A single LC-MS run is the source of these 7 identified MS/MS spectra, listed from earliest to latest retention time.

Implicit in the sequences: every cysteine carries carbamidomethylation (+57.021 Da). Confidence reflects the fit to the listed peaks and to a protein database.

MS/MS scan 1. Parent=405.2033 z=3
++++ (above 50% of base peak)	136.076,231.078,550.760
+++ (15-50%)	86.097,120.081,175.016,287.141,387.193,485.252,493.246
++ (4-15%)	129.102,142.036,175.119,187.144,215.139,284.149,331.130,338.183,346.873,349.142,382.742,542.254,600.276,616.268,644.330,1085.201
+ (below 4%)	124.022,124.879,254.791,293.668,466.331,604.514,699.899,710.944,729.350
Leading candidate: LDRTGADFYR
Estimated confidence: near certain, 99%
Share of listed intensity explained: 49%; Observed mass: 1212.588 Da; Residues the ladder does not order: R3-A6
Annotation:
y9++ 550.76
immonium Y 136.08
immonium L/I 86.10
y8++ 493.25
immonium F 120.08
y3 485.25
y2 338.18
y4 600.28
y1 175.12
b7 729.35

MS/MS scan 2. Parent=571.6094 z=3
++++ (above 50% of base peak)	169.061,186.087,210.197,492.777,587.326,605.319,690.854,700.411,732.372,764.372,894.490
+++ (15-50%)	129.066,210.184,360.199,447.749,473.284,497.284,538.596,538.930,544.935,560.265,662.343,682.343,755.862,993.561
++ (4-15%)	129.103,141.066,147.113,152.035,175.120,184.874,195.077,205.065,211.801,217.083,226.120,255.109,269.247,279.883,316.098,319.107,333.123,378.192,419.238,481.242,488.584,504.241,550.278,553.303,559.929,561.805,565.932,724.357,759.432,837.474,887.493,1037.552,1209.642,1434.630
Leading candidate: GQM[+15.9949]GNSEVGHLNLGAGR
Estimated confidence: near certain, 99%
Share of listed intensity explained: 70%; Observed mass: 1711.806 Da; Residues the ladder does not order: G1-Q2, G14-G16
Annotation:
b2 186.09
y14++ 690.85
b2-NH3 169.06
y9 894.49
y15++ 764.37
y6 587.33
y15-CH4SO++ 732.37
y7 700.41
y12++ 605.32
y4 360.20
y10++ 497.28
y9++ 447.75
y14-NH3++ 682.34
y10 993.56
y15-NH3++ 755.86
y5 473.28
y13++ 662.34
internal GA 129.07
internal M[+15.9949]G 205.07
y8 837.47
y8++ 419.24
b3 333.12
internal SE 217.08
internal M[+15.9949]GN 319.11
precursor-CH4SO+++ 550.28
y11++ 561.81
b3-NH3 316.10
y12 1209.64
precursor-NH3+++ 565.93
y1 175.12

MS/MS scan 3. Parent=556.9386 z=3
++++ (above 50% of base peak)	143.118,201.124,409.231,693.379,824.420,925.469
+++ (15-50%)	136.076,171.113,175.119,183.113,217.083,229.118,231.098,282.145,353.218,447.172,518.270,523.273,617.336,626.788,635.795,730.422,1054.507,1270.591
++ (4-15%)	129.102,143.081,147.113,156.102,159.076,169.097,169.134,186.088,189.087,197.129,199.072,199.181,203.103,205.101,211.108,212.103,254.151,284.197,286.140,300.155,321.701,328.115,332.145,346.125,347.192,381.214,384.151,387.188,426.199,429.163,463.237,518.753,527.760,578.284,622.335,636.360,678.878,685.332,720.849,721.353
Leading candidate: EVAVDTETMGLNPHR
Estimated confidence: near certain, 99%
Share of listed intensity explained: 75%; Observed mass: 1667.794 Da; Residues the ladder does not order: E1-V2, P13-H14
Annotation:
a2 201.12
y6 693.38
y3 409.23
internal VA-CO 143.12
y8 925.47
y7 824.42
y1 175.12
y4 523.27
y11++ 635.80
internal VA 171.11
b2 229.12
b3-H2O 282.15
y11-H2O++ 626.79
internal DT 217.08
y11 1270.59
internal TE 231.10
y9 1054.51
internal DTET 447.17
b2-H2O 211.11
y5 636.36
internal DTE-H2O 328.12
y10++ 578.28
y8++ 463.24
internal AVD 286.14
b3 300.16
internal TET 332.15
y9-H2O++ 518.75
internal DT-CO 189.09
internal AVDT 387.19
internal DT-H2O 199.07
internal TE-CO 203.10
internal DTE 346.13
y12++ 685.33
internal NP 212.10
y6++ 347.19
b4-H2O 381.21
y9++ 527.76
y13++ 720.85

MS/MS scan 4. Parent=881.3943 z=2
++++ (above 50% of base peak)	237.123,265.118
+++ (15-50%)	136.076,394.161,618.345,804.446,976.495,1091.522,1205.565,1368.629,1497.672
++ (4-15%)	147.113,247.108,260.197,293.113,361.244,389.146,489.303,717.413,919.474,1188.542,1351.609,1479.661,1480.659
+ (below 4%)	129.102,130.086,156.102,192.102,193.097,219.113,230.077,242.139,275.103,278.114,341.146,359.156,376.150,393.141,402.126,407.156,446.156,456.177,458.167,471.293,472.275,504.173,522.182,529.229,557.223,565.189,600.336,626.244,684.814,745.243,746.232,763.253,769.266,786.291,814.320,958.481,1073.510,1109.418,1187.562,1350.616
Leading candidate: TYEYNDGDSVEQTLK
Estimated confidence: near certain, 99%
Share of listed intensity explained: 96%; Observed mass: 1760.774 Da; Residues the ladder does not order: T1-Y2
Annotation:
a2 237.12
b2 265.12
y9 976.50
y11 1205.57
b3 394.16
y12 1368.63
y10 1091.52
y7 804.45
y13 1497.67
y5 618.35
immonium Y 136.08
y4 489.30
internal YE 293.11
y3 361.24
b2-H2O 247.11
y8 919.47
y1 147.11
y6 717.41
y13-H2O isotope 1480.66
y11-NH3 1188.54
internal EYN-H2O 389.15
y13-H2O 1479.66
y12-NH3 1351.61
y2 260.20
b3-H2O 376.15
y4-H2O 471.29
y5-H2O 600.34
internal YE-H2O 275.10
y1-NH3 130.09
internal YN 278.11
y4-NH3 472.28
b4 557.22
y1-H2O 129.10
internal YEY 456.18
internal ND 230.08
y10-H2O 1073.51
y11-H2O 1187.56
y12-H2O 1350.62
a4 529.23
internal YND 393.14
y9-H2O 958.48
internal EQT-H2O 341.15
internal EYND 522.18
b6-NH3 769.27
internal NDGD 402.13
internal EYN 407.16
y12++ 684.81
internal EQT 359.16
b6 786.29

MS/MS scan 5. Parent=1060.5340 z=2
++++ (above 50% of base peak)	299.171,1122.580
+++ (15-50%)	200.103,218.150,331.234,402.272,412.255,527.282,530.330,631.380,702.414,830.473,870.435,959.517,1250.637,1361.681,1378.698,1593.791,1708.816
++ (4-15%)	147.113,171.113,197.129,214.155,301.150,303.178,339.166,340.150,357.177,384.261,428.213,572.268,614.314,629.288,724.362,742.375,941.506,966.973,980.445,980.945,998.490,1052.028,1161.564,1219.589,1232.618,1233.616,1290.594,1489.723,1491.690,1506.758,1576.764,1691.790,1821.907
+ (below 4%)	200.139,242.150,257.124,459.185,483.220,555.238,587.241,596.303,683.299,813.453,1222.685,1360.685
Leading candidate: VAQIDSQQQYEQATQAIAK
Estimated confidence: near certain, 99%
Share of listed intensity explained: 92%; Observed mass: 2119.053 Da; Residues the ladder does not order: V1-A2
Annotation:
b3 299.17
y10 1122.58
y15 1708.82
y2 218.15
y12 1378.70
y11 1250.64
y7 702.41
y9 959.52
y14 1593.79
y4 402.27
y6 631.38
y8 830.47
b5 527.28
y12-NH3 1361.68
y3 331.23
b4 412.26
b8 870.44
y5 530.33
internal AQ 200.10
b2 171.11
y13 1506.76
y16 1821.91
internal QID 357.18
b9 998.49
b7 742.38
y1 147.11
y15-NH3 1691.79
y11-NH3 1233.62
y4-H2O 384.26
y13-NH3 1489.72
b10 1161.56
b6 614.31
internal AQID 428.21
internal QI-CO 214.16
y11-H2O 1232.62
b7-H2O 724.36
b11 1290.59
precursor-NH3++ 1052.03
y17-NH3++ 966.97
internal QAT 301.15
y14-NH3 1576.76
y9-H2O 941.51
y2-H2O 200.14
y12-H2O 1360.69
internal QI 242.15
b6-H2O 596.30
internal QQ 257.12
y8-NH3 813.45
internal DSQQ 459.19

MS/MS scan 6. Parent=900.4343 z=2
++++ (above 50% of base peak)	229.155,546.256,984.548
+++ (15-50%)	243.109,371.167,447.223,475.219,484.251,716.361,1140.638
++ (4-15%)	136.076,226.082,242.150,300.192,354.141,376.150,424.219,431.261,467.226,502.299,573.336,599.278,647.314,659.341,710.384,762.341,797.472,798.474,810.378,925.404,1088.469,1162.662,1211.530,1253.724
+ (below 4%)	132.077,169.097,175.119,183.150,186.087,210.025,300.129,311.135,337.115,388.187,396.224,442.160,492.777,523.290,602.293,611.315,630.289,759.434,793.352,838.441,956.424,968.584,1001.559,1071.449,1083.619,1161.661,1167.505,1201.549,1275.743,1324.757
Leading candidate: NQQIYYYDLGQNAPL
Estimated confidence: near certain, 99%
Share of listed intensity explained: 37%; Observed mass: 1798.854 Da; Residues the ladder does not order: N1-Q2, Y7-D8, G10-N12, P14-L15
Annotation:
y2 229.16
b3 371.17
b4 484.25
b2 243.11
b8 1088.47
immonium Y 136.08
b3-NH3 354.14
b5 647.31
b6 810.38
y3 300.19
b2-NH3 226.08
b4-NH3 467.23
b5-NH3 630.29
b6-NH3 793.35
y4-H2O 396.22
b8-NH3 1071.45
internal GQN 300.13
internal YYD 442.16
b7-NH3 956.42
b9 1201.55

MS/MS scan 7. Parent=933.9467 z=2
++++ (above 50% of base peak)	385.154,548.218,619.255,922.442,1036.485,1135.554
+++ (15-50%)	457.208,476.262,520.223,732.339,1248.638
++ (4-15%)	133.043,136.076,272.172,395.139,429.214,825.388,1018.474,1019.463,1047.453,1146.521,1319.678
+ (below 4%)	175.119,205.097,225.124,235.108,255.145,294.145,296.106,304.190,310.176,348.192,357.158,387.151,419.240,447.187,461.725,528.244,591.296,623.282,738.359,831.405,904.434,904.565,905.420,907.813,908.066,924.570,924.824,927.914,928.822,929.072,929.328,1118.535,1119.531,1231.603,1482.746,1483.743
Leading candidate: [-17.0265]-QLCYALVNPSFDGFPR
Estimated confidence: near certain, 99%
Share of listed intensity explained: 91%; Observed mass: 1865.879 Da; Residues the ladder does not order: Q1-L2, F11-D12
Annotation:
b5 619.26
y9 1036.49
b4 548.22
b3 385.15
y8 922.44
y10 1135.55
y4 476.26
y11 1248.64
b6 732.34
a4 520.22
y2 272.17
y12 1319.68
immonium C(cam) 133.04
immonium Y 136.08
y9-NH3 1019.46
y7 825.39
internal CYA 395.14
y9-H2O 1018.47
y2-NH3 255.15
y8-NH3 905.42
y6 738.36
y13 isotope 1483.74
y13 1482.75
b7 831.41
y8-H2O 904.43
internal YAL 348.19
a3 357.16
y1 175.12
internal YA 235.11
y3 419.24
internal PSFD 447.19
b2 225.12
internal GF 205.10
y8++ 461.73
y10-NH3 isotope 1119.53
y10-NH3 1118.54
y11-NH3 1231.60

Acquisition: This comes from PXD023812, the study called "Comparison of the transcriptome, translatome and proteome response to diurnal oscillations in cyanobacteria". Sample origin: Synechocystis sp. PCC 6803 substr. GT-I. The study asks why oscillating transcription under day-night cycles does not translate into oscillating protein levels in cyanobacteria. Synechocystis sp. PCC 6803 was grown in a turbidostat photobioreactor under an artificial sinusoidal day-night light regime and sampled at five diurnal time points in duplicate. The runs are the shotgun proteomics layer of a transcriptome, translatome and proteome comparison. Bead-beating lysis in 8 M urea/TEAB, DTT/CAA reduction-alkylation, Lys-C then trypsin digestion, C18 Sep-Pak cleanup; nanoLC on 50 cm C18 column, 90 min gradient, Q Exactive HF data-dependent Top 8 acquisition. Sample details: strain: PCC 6803 substrain GT-I; material: cells; medium: BG-11; setting: turbidostat photobioreactor, artificial day-night light regime, 7% CO2. Protease: trypsin. The peptide ions were fragmented by HCD; the mass spectrometer was Q Exactive HF.